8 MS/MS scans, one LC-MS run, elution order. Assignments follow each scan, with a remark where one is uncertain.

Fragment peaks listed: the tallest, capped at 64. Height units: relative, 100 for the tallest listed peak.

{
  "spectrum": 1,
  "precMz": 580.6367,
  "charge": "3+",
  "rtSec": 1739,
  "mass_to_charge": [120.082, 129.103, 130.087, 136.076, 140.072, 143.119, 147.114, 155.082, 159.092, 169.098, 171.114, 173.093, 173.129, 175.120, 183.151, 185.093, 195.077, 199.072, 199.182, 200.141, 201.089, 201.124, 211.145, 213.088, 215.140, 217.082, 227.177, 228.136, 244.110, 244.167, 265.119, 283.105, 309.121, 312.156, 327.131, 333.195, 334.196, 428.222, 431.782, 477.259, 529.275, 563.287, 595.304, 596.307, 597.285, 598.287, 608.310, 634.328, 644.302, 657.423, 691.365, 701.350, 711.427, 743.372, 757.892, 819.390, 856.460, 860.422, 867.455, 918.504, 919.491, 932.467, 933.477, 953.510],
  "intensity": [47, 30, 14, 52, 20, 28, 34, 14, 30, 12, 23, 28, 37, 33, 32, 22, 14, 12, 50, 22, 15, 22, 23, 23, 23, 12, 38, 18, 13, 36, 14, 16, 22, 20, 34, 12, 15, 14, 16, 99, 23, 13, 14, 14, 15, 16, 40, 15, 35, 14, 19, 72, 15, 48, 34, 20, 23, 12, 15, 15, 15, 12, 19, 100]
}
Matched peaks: 147.114 y(1) | 529.275 y(4) | 644.302 y(5) | 743.372 y(6) | 856.460 y(7) | 953.510 y(8) | 477.259 y(8)^2 | 129.103 y(1)-H2O | 130.087 y(1)-NH3 | 213.088 b(2)-H2O | 327.131 b(3)-H2O
Matches:
#1 ETNLESLPLVDTH(+57.02)SK | 0.75
#2 something else | 0.25

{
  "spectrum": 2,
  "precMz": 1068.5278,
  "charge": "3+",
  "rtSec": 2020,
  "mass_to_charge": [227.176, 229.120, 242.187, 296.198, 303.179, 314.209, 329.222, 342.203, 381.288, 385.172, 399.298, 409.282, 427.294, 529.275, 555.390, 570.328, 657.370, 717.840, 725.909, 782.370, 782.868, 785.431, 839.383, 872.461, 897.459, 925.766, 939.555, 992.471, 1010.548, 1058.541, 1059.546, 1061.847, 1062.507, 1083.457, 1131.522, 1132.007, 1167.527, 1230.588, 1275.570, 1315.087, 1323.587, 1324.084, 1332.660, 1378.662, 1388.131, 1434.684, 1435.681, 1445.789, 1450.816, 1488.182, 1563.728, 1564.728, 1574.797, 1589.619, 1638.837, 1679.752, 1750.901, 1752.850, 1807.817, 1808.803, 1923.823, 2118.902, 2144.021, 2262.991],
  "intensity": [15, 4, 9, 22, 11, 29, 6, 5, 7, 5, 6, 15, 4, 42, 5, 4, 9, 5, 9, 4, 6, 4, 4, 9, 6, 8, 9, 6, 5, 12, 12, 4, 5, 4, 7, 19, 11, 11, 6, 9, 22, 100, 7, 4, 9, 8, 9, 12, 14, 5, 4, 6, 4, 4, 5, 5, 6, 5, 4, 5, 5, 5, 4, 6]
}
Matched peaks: 303.179 y(2) | 529.275 y(4) | 657.370 y(5) | 785.431 y(6) | 872.461 y(7) | 1058.541 y(8) | 1230.588 y(10) | 1434.684 y(12) | 717.840 y(12)^2 | 1563.728 y(13) | 782.370 y(13)^2 | 1323.587 y(23)^2 | 227.176 b(2) | 314.209 b(3) | 427.294 b(4) | 555.390 b(5) | 939.555 b(9) | 1315.087 y(23)-NH3^2 | 296.198 b(3)-H2O | 409.282 b(4)-H2O | 399.298 a(4) | 1061.847 parent-NH3^3 | 229.120 internal LD | 242.187 internal LK | 329.222 internal SLK | 385.172 internal PSEA | 782.868 y(13)^2 isotope | 1059.546 y(8) isotope | 1324.084 y(23)^2 isotope | 1435.681 y(12) isotope | 1564.728 y(13) isotope
Matches:
#1 LLSLKPSEAPELDEDEGFGDWSQKPEQR with an M+3 precursor | 0.99
Elemental formula: C140H214N36O50; Share of listed intensity explained: 66%; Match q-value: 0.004; Source protein: Lymphocyte specific protein 1 (LSP1, A0A9L0SA76)

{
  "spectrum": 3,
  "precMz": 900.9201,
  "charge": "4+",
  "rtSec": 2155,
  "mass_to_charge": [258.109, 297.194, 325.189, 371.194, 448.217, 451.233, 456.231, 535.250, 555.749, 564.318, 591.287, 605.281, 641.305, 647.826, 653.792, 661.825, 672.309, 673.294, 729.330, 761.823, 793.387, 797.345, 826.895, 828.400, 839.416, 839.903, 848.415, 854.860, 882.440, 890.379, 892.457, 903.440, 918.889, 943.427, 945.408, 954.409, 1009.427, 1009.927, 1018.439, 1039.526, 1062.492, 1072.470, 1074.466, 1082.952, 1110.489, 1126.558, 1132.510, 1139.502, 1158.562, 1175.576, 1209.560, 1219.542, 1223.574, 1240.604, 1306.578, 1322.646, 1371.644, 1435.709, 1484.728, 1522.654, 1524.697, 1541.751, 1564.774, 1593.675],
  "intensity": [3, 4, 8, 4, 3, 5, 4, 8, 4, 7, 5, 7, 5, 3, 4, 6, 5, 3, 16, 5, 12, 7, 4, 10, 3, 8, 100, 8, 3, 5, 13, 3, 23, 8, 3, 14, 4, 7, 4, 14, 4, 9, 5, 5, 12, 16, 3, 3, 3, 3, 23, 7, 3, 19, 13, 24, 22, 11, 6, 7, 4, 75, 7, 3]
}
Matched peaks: 448.217 y(4) | 535.250 y(5) | 672.309 y(6) | 729.330 y(7) | 828.400 y(8) | 943.427 y(9) | 1072.470 y(10) | 1219.542 y(11) | 1306.578 y(12) | 653.792 y(12)^2 | 1522.654 y(14) | 761.823 y(14)^2 | 1593.675 y(15) | 797.345 y(15)^2 | 854.860 y(16)^2 | 890.379 y(17)^2 | 918.889 y(18)^2 | 954.409 y(19)^2 | 1018.439 y(20)^2 | 1082.952 y(21)^2 | 1139.502 y(22)^2 | 641.305 b(5) | 1110.489 b(10) | 555.749 b(10)^2 | 1209.560 b(11) | 605.281 b(11)^2 | 1322.646 b(12) | 661.825 b(12)^2 | 1564.774 b(14) | 882.440 b(16)^2 | 945.408 y(19)-H2O^2 | 1009.427 y(20)-H2O^2 | 1009.927 y(20)-NH3^2 | 1524.697 b(29)-NH3^2 | 258.109 internal EQ | 371.194 internal LEQ
Matches:
#1 FLNEHPGGEEVLLEQAGADASESFEDVGHSSDAR with an M+1 precursor | 0.99
Elemental formula: C152H227N43O59; Share of listed intensity explained: 43%; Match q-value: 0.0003; Source protein: Cytochrome b5 (CYB5B, F7CC72)

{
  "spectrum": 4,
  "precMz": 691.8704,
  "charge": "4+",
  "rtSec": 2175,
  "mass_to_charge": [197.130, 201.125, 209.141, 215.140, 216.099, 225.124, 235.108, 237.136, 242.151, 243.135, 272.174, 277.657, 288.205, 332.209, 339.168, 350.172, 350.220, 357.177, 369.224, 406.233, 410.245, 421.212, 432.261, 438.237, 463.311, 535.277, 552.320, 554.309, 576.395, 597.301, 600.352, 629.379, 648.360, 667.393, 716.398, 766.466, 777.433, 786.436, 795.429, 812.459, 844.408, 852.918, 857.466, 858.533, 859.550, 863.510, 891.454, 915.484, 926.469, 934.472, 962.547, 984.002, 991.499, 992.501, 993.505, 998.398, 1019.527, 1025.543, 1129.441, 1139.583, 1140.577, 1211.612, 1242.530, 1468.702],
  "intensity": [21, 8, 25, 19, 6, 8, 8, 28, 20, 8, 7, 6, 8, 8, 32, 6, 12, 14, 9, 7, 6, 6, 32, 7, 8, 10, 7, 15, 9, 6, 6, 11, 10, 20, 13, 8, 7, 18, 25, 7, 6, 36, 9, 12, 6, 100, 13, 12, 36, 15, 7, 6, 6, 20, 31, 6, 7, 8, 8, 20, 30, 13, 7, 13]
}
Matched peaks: 288.205 y(2) | 554.309 y(4) | 277.657 y(4)^2 | 667.393 y(5) | 766.466 y(6) | 863.510 y(7) | 432.261 y(7)^2 | 237.136 b(2) | 350.220 b(3) | 463.311 b(4) | 576.395 b(5) | 852.918 b(16)^2 | 332.209 b(3)-H2O | 844.408 b(16)-NH3^2 | 209.141 a(2)
Matches:
#1 HVILLMTDGLHNMGGDPVPVIHEIR with an M+1 precursor | 0.90
Elemental formula: C122H199N35O34S2; Share of listed intensity explained: 35%; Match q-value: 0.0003; Source protein: Complement factor B (CFB, A0A3Q2IDD2)

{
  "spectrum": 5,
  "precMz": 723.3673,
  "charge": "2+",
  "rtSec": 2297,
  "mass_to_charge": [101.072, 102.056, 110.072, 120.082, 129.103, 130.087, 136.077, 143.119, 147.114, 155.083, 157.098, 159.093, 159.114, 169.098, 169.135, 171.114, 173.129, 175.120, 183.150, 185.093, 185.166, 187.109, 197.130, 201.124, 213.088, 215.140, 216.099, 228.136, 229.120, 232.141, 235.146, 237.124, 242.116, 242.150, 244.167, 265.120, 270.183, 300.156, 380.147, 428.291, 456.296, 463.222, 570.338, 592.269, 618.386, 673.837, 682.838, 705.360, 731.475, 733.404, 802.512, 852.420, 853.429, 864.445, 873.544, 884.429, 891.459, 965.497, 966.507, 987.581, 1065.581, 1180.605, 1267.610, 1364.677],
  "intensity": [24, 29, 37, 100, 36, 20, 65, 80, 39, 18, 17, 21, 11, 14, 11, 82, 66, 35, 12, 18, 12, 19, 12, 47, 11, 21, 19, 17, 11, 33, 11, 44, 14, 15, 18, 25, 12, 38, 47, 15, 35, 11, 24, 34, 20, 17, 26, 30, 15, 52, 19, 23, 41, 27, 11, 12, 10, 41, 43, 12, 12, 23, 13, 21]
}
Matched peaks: 175.120 y(1) | 232.141 y(2) | 592.269 y(6) | 705.360 y(7) | 852.420 y(8) | 965.497 y(9) | 265.120 b(2) | 380.147 b(3) | 891.459 b(8)-H2O | 237.124 a(2) | 120.082 imm F | 136.077 imm Y | 853.429 y(8) isotope | 966.507 y(9) isotope
Matches:
#1 TYDVLFLGTSDGR with an M+2 precursor | 0.99
Elemental formula: C64H98N16O22; Share of listed intensity explained: 33%; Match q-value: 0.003; Source protein: Semaphorin-4B (SEMA4B, F6UP61)

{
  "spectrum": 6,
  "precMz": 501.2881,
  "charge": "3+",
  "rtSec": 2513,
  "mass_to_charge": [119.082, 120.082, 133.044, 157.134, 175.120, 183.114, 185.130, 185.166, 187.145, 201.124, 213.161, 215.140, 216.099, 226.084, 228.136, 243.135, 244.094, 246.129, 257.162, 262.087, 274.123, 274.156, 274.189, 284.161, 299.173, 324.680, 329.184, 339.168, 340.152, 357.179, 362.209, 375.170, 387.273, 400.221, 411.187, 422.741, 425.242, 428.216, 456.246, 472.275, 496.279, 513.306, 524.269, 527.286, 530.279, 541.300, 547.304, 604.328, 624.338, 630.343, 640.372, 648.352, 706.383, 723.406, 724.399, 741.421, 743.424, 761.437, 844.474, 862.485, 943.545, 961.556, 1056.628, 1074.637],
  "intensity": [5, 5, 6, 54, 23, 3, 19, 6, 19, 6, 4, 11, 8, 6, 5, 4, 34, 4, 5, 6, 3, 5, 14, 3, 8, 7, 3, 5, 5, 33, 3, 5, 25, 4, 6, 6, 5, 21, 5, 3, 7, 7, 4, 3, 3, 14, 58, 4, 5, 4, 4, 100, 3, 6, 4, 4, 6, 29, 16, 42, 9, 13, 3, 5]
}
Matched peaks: 175.120 y(1) | 274.189 y(2) | 387.273 y(3) | 547.304 y(4) | 274.156 y(4)^2 | 648.352 y(5) | 324.680 y(5)^2 | 761.437 y(6) | 862.485 y(7) | 961.556 y(8) | 1074.637 y(9) | 185.130 b(2) | 299.173 b(3) | 428.216 b(4) | 541.300 b(5) | 640.372 b(6) | 741.421 b(7) | 257.162 y(2)-NH3 | 530.279 y(4)-NH3 | 630.343 y(5)-H2O | 743.424 y(6)-H2O | 844.474 y(7)-H2O | 422.741 y(7)-H2O^2 | 943.545 y(8)-H2O | 472.275 y(8)-H2O^2 | 1056.628 y(9)-H2O | 411.187 b(4)-NH3 | 524.269 b(5)-NH3 | 723.406 b(7)-H2O | 157.134 a(2) | 400.221 a(4) | 513.306 a(5) | 183.114 internal VT-H2O | 185.166 internal LV-CO | 187.145 internal TL-CO | 201.124 internal VT | 213.161 internal LV | 215.140 internal TL | 216.099 internal NE-CO | 226.084 internal NE-H2O | 228.136 internal LN | 243.135 internal EL | 244.094 internal NE | 246.129 internal C(+57.02)L-CO | 262.087 internal TC(+57.02) | 274.123 internal C(+57.02)L | 339.168 internal LNE-H2O | 357.179 internal LNE | 375.170 internal LTC(+57.02) | 456.246 internal NELV | 133.044 imm C(cam)
Matches:
#1 ALNELVTLTC(+57.02)LVR | 0.99
Elemental formula: C65H116N18O20S; Share of listed intensity explained: 93%; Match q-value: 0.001

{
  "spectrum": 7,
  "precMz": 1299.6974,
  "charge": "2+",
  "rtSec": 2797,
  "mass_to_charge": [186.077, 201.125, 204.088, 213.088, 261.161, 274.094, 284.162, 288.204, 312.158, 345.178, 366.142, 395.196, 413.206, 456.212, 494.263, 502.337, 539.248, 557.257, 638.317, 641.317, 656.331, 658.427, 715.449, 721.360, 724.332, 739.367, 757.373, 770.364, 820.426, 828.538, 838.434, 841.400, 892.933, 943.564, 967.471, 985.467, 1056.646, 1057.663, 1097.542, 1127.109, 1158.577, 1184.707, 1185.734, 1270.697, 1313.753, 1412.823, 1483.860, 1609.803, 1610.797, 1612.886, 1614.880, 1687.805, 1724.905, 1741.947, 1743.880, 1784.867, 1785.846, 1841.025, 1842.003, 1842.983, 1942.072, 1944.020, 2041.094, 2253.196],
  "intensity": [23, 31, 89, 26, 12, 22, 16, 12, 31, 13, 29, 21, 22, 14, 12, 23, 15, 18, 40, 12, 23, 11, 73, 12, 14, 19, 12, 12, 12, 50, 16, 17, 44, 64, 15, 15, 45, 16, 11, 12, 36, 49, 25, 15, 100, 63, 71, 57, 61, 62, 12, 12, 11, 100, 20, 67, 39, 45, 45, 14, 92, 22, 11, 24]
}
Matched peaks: 288.204 y(2) | 502.337 y(4) | 658.427 y(6) | 715.449 y(7) | 828.538 y(8) | 943.564 y(9) | 1056.646 y(10) | 1184.707 y(11) | 1313.753 y(12) | 1412.823 y(13) | 1483.860 y(14) | 1612.886 y(15) | 1741.947 y(16) | 1841.025 y(17) | 1942.072 y(18) | 2041.094 y(19) | 2253.196 y(21) | 1127.109 y(21)^2 | 201.125 b(2) | 345.178 b(4) | 557.257 b(6) | 656.331 b(7) | 757.373 b(8) | 1724.905 y(16)-NH3 | 539.248 b(6)-H2O | 638.317 b(7)-H2O | 739.367 b(8)-H2O | 838.434 b(9)-H2O | 967.471 b(10)-H2O | 213.088 internal PD | 312.158 internal PDV | 413.206 internal PDVT | 641.317 internal PDVTVE
Matches:
#1 TVGSPDVTVEEAVEQIDIGGVTLLR with an M+1 precursor | 0.99
Elemental formula: C112H189N29O41; Share of listed intensity explained: 60%; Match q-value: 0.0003; Source protein: Bifunctional purine biosynthesis protein ATIC (ATIC, F7C555)

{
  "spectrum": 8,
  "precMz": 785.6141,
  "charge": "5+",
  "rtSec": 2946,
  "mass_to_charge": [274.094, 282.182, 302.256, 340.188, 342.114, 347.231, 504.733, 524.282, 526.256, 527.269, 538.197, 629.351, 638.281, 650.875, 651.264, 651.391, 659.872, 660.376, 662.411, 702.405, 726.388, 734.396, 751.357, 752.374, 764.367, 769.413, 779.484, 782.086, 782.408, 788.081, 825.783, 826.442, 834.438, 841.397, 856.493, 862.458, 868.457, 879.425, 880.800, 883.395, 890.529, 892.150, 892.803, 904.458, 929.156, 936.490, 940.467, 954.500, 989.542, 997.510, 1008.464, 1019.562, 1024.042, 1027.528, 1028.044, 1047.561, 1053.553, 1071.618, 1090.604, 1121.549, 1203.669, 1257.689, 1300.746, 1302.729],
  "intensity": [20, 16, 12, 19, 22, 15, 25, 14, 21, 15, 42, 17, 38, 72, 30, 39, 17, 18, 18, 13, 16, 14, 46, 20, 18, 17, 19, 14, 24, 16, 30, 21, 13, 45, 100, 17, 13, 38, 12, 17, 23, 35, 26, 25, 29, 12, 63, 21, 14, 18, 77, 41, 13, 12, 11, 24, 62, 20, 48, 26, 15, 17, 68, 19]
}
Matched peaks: 856.493 y(8) | 1071.618 y(10) | 788.081 y(21)^3 | 825.783 y(22)^3 | 868.457 y(23)^3 | 892.150 y(24)^3 | 638.281 b(5) | 751.357 b(6) | 879.425 b(7) | 1008.464 b(8) | 504.733 b(8)^2 | 1121.549 b(9) | 862.458 y(16)-NH3^2
Matches:
#1 LHEEEIQELQAQIQEQHVQIDVDVSKPDLTAALR with an M+1 precursor | 0.75
#2 LHEEEIQELQAQIQEQHVQ(+0.98)IDVDVSKPDLTAALR | 0.05
#3 something else | 0.20

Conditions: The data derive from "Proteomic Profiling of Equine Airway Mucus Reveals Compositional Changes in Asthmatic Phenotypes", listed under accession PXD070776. The material is from Equus caballus. The study asks how the protein composition of airway mucus changes in equine asthma. Mucus was isolated from bronchoalveolar lavage fluid of healthy horses and of horses with mild to moderate or severe asthma, mostly in technical triplicate, and quantified by label-free proteomics. Sample details: material: airway mucus from bronchoalveolar lavage fluid; extract: Alcian Blue precipitated mucus pellet, FASP tryptic digest. Protease used: trypsin. Instrument: Q Exactive HF (fragmentation by HCD).